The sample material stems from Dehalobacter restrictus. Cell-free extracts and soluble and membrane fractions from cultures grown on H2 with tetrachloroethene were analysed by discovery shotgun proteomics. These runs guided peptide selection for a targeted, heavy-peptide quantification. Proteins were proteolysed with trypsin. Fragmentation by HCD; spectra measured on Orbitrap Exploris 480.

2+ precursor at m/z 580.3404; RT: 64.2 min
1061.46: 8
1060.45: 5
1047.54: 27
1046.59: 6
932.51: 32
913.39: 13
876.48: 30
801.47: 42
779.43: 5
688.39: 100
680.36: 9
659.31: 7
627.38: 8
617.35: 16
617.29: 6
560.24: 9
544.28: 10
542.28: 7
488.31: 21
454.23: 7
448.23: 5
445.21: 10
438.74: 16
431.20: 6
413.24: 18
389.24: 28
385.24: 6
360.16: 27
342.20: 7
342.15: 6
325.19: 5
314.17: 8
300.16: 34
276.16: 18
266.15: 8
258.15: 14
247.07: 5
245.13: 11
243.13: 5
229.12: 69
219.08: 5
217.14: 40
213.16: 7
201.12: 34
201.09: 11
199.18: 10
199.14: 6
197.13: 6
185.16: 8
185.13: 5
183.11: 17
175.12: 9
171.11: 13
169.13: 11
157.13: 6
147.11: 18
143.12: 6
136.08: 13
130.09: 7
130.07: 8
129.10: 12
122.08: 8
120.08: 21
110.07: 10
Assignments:
- y1 +K, 147.11
- y5, 680.36
- y6 +V, 779.43
- y7 +P, 876.48
- y7^2, 438.74
- y9 +GL, 1046.59
- b2 +IG, 171.11
- y1-H2O, 129.10
- y1-NH3, 130.09
- a2, 143.12
- immonium Y, 136.08
Assignment: IGLPVQEYLK (good, 90%)
PTMs: none
Calculated monoisotopic mass: 1158.6649 Da
Explained intensity: 14%
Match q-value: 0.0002
From protein: Cupin domain-containing protein (GQ588_08050, A0A857DKB2)
Residues the ladder does not order: Q6-L9